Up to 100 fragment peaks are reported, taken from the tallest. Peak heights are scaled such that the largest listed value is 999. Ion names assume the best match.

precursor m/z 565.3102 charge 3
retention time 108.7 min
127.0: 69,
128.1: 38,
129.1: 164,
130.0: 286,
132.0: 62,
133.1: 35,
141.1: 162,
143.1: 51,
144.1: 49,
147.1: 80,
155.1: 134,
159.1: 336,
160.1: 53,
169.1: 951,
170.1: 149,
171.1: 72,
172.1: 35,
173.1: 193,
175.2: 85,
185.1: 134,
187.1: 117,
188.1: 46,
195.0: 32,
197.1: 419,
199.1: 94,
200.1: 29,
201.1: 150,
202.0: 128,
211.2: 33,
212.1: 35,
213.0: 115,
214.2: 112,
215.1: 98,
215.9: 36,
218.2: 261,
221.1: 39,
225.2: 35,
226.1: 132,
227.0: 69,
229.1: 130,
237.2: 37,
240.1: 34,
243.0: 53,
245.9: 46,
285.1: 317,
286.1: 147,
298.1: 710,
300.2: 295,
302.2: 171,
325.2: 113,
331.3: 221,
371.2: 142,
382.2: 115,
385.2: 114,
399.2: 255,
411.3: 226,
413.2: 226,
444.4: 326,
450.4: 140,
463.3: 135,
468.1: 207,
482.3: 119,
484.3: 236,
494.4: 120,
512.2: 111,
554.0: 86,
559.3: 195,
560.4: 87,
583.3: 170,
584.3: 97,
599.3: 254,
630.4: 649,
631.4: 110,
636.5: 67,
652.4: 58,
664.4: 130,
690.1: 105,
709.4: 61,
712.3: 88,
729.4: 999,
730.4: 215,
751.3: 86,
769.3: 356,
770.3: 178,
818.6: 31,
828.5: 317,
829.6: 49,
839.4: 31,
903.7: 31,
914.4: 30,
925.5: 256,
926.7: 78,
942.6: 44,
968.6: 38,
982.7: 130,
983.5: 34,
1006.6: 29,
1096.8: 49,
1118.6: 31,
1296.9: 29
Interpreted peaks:
| m/z | ion |
|---|---|
| 147.1 | y1 +K |
| 218.2 | y2 +A |
| 331.3 | y3 +L |
| 444.4 | y4 +L |
| 559.3 | y5 +D |
| 630.4 | y6 +A |
| 729.4 | y7 +V |
| 828.5 | y8 +V |
| 925.5 | y9 +P |
| 463.3 | y9^2+ |
| 982.7 | y10 +G |
| 302.2 | b2 +WD |
| 399.2 | b3 +P |
| 599.3 | b5 +AE |
| 712.3 | b6 +L |
| 769.3 | b7 +G |
| 129.1 | y1-18 |
| 751.3 | b7-18 |
| 371.2 | a3 |
| 159.1 | Imm-W |
| 560.4 | y5 13C |
| 631.4 | y6 13C |
| 730.4 | y7 13C |
| 770.3 | b7 13C |
| 829.6 | y8 13C |
| 926.7 | y9 13C |
| 983.5 | y10 13C |
Match: WDPAELGPVVADLLAK [firm, 99%]
Calculated mass: 1692.9087 Da
Precursor mass error: +0.1 ppm
Intensity explained: 41%
Neutral mass: 1692.909 Da
Order not shown by the fragments: W1-D2, A4-E5

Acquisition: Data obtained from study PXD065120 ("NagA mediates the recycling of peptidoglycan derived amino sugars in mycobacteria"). The sample derives from Mycolicibacterium smegmatis. Conditions of this sample: material: whole cells; medium: Middlebrook 7H9; time: mid-exponential phase (OD600 0.8); genotype: wild type. Digestion: trypsin. The peptides were measured on Orbitrap Fusion. Fragment m/z values are accurate only to about 0.5.